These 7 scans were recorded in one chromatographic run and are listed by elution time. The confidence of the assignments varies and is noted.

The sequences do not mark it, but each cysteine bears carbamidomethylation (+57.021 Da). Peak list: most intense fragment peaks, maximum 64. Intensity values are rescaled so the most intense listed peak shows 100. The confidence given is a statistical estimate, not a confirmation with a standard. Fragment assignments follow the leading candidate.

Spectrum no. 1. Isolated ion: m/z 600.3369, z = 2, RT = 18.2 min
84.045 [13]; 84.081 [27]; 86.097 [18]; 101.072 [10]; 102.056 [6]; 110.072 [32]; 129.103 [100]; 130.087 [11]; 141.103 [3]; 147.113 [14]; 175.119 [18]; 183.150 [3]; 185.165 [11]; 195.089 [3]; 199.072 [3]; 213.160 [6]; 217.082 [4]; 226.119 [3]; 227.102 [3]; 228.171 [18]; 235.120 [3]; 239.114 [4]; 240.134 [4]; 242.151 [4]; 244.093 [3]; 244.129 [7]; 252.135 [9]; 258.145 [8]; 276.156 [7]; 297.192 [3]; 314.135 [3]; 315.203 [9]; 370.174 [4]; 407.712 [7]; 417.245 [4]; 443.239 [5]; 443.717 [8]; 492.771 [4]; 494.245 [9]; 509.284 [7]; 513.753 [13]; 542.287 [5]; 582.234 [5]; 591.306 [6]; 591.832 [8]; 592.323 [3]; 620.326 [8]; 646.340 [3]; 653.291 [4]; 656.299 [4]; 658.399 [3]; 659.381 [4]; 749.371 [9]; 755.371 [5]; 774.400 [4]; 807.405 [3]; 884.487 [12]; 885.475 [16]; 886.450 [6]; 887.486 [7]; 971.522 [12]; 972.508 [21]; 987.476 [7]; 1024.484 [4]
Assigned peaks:
| m/z | ion |
|---|---|
| 147.113 | y_1 +K |
| 417.245 | y_4 +AQA |
| 659.381 | y_6 +LQ(deam) |
| 885.475 | y_8 +PE |
| 443.239 | y_8++ |
| 972.508 | y_9 +S |
| 228.171 | b_2 +VK |
| 315.203 | b_3 +S |
| 129.103 | y_1-H2O |
| 130.087 | y_1-NH3 |
| 542.287 | y_10-NH3++ |
| 297.192 | b_3-H2O |
| 591.832 | precursor-NH3++ |
| 314.135 | internal SPE |
| 84.045 | imm(E-H2O) |
| 84.081 | imm(K-NH3) |
| 86.097 | imm(L/I) |
| 101.072 | imm(Q) |
| 102.056 | imm(E) |
Best hit: VKSPELQ(deam)AQAK, probability 0.85
Mods: deamidation on Q7 | Intensity explained: 50% | Measured neutral mass: 1198.659 Da

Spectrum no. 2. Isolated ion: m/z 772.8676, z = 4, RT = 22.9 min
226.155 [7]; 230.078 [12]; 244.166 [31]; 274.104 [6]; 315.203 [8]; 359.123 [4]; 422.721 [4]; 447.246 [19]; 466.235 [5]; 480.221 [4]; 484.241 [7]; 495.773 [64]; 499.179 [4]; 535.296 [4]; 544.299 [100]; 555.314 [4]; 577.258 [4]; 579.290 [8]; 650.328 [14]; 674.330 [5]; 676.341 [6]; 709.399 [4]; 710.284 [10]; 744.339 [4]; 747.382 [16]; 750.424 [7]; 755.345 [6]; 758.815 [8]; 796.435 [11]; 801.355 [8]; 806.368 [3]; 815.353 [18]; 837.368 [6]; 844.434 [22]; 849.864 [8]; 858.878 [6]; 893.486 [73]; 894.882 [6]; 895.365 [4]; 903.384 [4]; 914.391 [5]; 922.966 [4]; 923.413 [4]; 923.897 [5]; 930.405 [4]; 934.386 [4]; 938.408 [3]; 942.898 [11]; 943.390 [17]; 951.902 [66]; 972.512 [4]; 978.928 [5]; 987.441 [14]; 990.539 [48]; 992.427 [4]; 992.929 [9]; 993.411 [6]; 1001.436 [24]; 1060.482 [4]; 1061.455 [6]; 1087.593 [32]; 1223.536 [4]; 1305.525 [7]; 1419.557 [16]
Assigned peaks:
| m/z | ion |
|---|---|
| 244.166 | y_2 +PK |
| 315.203 | y_3 +A |
| 709.399 | y_7 |
| 796.435 | y_8 +S |
| 893.486 | y_9 +P |
| 447.246 | y_9++ |
| 990.539 | y_10 +P |
| 495.773 | y_10++ |
| 1087.593 | y_11 +P |
| 544.299 | y_11++ |
| 230.078 | b_2 +N(deam)N |
| 359.123 | b_3 +E |
| 1305.525 | b_11 |
| 1419.557 | b_12 +N |
| 710.284 | b_12++ |
| 758.815 | b_13++ +P |
| 815.353 | b_14++ +L |
| 951.902 | b_17++ +SEG |
| 1001.436 | b_18++ +V |
| 226.155 | y_2-H2O |
| 535.296 | y_11-H2O++ |
| 499.179 | b_5-H2O |
| 849.864 | b_15-H2O++ |
| 914.391 | b_16-H2O++ |
| 942.898 | b_17-H2O++ |
| 943.390 | b_17-NH3++ |
| 992.427 | b_18-H2O++ |
| 992.929 | b_18-NH3++ |
| 274.104 | internal SEG |
| 480.221 | internal PSASH |
| 484.241 | internal PLSEG |
| 579.290 | internal PSASHV |
Best hit: N(deam)NEGTYYTSHHNPLSEGVPPPSASHVAPK, probability 0.60; alternatively NN(deam)EGTYYTSHHNPLSEGVPPPSASHVAPK, probability 0.35
Too few site-determining ions to place the modification firmly.
Measured neutral mass: 3087.441 Da

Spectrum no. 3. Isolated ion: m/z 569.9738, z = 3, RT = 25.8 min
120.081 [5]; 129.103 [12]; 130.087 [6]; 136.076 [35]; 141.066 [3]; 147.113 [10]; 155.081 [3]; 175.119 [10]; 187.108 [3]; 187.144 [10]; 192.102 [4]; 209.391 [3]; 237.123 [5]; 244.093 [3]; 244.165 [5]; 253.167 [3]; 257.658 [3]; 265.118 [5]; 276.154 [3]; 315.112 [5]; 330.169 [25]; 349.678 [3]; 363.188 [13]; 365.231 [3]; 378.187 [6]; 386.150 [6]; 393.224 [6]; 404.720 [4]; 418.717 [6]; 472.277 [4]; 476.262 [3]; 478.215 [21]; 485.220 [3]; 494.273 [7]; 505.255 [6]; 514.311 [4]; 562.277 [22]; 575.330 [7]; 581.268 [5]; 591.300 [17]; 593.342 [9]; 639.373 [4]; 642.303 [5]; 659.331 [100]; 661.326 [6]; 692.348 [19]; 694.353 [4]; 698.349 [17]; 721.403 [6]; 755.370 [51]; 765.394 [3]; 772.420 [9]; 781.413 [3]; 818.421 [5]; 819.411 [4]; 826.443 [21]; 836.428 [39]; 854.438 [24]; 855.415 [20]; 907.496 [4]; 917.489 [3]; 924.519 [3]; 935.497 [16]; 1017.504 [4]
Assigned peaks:
| m/z | ion |
|---|---|
| 175.119 | y_1 +R |
| 505.255 | y_4 +CAV |
| 562.277 | y_5 +G |
| 659.331 | y_6 +P |
| 330.169 | y_6++ |
| 772.420 | y_7 +L |
| 393.224 | b_4 |
| 494.273 | b_5 +T |
| 593.342 | b_6 +V |
| 721.403 | b_7 +Q |
| 836.428 | b_8 +D |
| 418.717 | b_8++ |
| 935.497 | b_9 +V |
| 642.303 | y_6-NH3 |
| 476.262 | b_5-H2O |
| 575.330 | b_6-H2O |
| 917.489 | b_9-H2O |
| 365.231 | a_4 |
| 907.496 | a_9 |
| 155.081 | internal PG |
| 244.093 | internal QD |
| 315.112 | internal PGC |
| 386.150 | internal PGCA |
| 485.220 | internal PGCAV |
Best hit: AALHTVQDVLPGCAVR selected as M+1, probability 0.99
Mods: only the fixed ones | Intensity explained: 45% | Measured neutral mass: 1706.900 Da (M+1 peak)

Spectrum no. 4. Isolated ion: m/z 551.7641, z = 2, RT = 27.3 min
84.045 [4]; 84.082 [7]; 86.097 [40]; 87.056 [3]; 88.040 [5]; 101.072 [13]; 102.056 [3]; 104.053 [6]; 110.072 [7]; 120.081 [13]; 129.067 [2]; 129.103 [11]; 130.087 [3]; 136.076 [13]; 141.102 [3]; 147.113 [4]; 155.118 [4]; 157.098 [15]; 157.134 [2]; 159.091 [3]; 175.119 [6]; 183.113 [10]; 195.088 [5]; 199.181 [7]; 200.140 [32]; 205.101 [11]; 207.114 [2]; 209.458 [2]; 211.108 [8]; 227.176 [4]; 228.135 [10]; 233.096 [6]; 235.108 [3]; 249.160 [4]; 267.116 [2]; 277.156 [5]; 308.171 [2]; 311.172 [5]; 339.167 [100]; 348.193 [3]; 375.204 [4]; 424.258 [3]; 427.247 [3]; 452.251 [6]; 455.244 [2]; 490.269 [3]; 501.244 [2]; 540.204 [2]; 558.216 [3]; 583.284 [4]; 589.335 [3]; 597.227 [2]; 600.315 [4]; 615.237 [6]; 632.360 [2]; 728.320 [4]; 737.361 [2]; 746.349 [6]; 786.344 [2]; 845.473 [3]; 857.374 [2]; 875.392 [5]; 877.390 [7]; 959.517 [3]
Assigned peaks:
| m/z | ion |
|---|---|
| 558.216 | y_5 |
| 615.237 | y_6 +G |
| 728.320 | y_7 +L |
| 875.392 | y_8 +F |
| 228.135 | b_2 +NL |
| 375.204 | b_3 +F |
| 540.204 | y_5-H2O |
| 597.227 | y_6-H2O |
| 857.374 | y_8-H2O |
| 211.108 | b_2-NH3 |
| 87.056 | a_1 |
| 200.140 | a_2 |
| 308.171 | internal LGH |
| 455.244 | internal FLGH |
| 86.097 | imm(L/I) |
| 88.040 | imm(D) |
| 110.072 | imm(H) |
| 120.081 | imm(F) |
Best hit: NLFLGHTDDA, probability 0.75
Measured neutral mass: 1101.514 Da

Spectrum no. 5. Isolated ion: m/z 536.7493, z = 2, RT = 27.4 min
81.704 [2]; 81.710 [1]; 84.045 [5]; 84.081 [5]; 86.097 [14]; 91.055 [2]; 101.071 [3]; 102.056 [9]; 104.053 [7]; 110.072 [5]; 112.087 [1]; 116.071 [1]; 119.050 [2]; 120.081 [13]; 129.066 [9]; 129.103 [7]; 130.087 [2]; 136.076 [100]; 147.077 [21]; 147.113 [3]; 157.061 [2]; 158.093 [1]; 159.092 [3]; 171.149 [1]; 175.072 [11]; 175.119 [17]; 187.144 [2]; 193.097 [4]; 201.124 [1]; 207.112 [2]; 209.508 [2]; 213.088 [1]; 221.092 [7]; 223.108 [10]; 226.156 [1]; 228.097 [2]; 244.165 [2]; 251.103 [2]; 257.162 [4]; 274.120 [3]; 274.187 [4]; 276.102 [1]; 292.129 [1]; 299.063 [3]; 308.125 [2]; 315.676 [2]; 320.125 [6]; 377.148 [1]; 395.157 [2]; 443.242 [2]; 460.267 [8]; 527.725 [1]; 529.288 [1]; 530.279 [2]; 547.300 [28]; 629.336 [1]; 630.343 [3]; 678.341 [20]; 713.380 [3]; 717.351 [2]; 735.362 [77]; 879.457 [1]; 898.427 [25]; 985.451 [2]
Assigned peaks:
| m/z | ion |
|---|---|
| 175.119 | y_1 +R |
| 274.187 | y_2 +V |
| 460.267 | y_3 +W |
| 547.300 | y_4 +S |
| 678.341 | y_5 +M |
| 735.362 | y_6 +G |
| 898.427 | y_7 +Y |
| 985.451 | y_8 +S |
| 175.072 | b_2 +SS |
| 395.157 | b_4 +YG |
| 158.093 | y_1-NH3 |
| 257.162 | y_2-NH3 |
| 443.242 | y_3-NH3 |
| 529.288 | y_4-H2O |
| 530.279 | y_4-NH3 |
| 717.351 | y_6-H2O |
| 157.061 | b_2-H2O |
| 320.125 | b_3-H2O |
| 377.148 | b_4-H2O |
| 147.077 | a_2 |
| 193.097 | internal YG-CO |
| 221.092 | internal YG |
| 223.108 | internal SY-CO |
| 251.103 | internal SY |
| 274.120 | internal SW |
| 276.102 | internal GMS |
| 308.125 | internal SYG |
| 104.053 | imm(M) |
| 112.087 | imm(R-NH3) |
| 136.076 | imm(Y) |
| 159.092 | imm(W) |
Best hit: SSYGMSWVR, probability 0.99
Mods: none | Intensity explained: 77% | Measured neutral mass: 1071.484 Da | Specificity: one end was not made by the enzyme

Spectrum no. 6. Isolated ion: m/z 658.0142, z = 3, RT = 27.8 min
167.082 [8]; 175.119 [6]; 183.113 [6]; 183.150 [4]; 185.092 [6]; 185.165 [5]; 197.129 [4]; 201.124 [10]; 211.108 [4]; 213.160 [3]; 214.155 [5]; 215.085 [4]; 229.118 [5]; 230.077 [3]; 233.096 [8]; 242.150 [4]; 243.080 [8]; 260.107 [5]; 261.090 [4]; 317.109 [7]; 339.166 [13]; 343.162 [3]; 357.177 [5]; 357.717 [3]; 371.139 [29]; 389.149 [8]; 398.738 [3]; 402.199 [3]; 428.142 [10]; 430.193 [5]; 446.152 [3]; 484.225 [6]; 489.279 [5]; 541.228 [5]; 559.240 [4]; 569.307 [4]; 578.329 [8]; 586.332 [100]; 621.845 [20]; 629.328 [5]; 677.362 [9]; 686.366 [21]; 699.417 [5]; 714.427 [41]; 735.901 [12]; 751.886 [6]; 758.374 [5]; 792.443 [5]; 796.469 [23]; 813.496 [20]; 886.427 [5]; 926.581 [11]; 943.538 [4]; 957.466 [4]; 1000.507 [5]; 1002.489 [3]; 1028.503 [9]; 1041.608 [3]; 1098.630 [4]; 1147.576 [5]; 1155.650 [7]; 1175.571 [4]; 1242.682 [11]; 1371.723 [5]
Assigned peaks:
| m/z | ion |
|---|---|
| 175.119 | y_1 +R |
| 586.332 | y_6 |
| 699.417 | y_7 +L |
| 796.469 | y_8 +P |
| 398.738 | y_8++ |
| 943.538 | y_9 +F |
| 629.328 | b_5 |
| 758.374 | b_6 +E |
| 886.427 | b_7 +Q |
| 957.466 | b_8 +A |
| 1028.503 | b_9 +A |
| 1175.571 | b_10 +F |
| 569.307 | y_6-NH3 |
| 1000.507 | a_9 |
| 1147.576 | a_10 |
Best hit: RLETEEQAAFPLGGTVPR selected as M+1, probability 0.99
Mods: none | Intensity explained: 32% | Measured neutral mass: 1971.021 Da (M+1 peak)

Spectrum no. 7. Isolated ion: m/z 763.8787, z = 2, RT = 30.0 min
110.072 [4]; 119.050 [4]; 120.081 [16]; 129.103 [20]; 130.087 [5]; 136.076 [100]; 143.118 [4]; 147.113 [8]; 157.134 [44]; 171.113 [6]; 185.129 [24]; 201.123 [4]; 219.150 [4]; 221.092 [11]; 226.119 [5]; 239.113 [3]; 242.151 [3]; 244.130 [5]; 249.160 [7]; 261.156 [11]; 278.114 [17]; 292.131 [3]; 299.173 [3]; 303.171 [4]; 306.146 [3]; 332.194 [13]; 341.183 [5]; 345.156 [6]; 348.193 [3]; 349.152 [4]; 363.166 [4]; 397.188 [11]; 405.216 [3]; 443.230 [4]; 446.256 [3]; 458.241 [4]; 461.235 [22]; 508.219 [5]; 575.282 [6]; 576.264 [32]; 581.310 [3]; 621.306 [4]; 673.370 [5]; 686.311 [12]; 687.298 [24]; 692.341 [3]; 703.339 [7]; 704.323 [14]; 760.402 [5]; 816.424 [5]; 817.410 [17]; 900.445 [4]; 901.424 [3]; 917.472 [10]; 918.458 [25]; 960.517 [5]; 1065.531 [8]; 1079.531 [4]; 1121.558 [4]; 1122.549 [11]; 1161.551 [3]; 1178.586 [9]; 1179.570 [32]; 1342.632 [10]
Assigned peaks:
| m/z | ion |
|---|---|
| 147.113 | y_1 +K |
| 261.156 | y_2 +N |
| 332.194 | y_3 +A |
| 461.235 | y_4 +E |
| 576.264 | y_5 +N(deam) |
| 704.323 | y_6 +Q |
| 817.410 | y_7 +I |
| 918.458 | y_8 +T |
| 1065.531 | y_9 +F |
| 1122.549 | y_10 +G |
| 1179.570 | y_11 +G |
| 1342.632 | y_12 +Y |
| 185.129 | b_2 +AL |
| 348.193 | b_3 +Y |
| 405.216 | b_4 +G |
| 129.103 | y_1-H2O |
| 130.087 | y_1-NH3 |
| 244.130 | y_2-NH3 |
| 443.230 | y_4-H2O |
| 686.311 | y_6-H2O |
| 687.298 | y_6-NH3 |
| 900.445 | y_8-H2O |
| 901.424 | y_8-NH3 |
| 1161.551 | y_11-H2O |
| 692.341 | b_7-H2O |
| 157.134 | a_2 |
| 221.092 | internal YG |
| 242.151 | internal IQ |
| 278.114 | internal YGG |
| 306.146 | internal GFT |
| 363.166 | internal GGFT |
| 120.081 | imm(F) |
| 136.076 | imm(Y) |
Best hit: ALYGGFTIQN(deam)EANK, probability 0.98
Mods: deamidation on N10 | Intensity explained: 77% | Measured neutral mass: 1525.743 Da

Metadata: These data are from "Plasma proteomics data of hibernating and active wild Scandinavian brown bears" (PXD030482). Material from Ursus arctos arctos was analysed. Sample conditions: material: blood plasma (EDTA); extract: 50K MWCO filter permeate. The protease used was trypsin. Spectra were acquired by HCD fragmentation; the instrument was Q Exactive HF.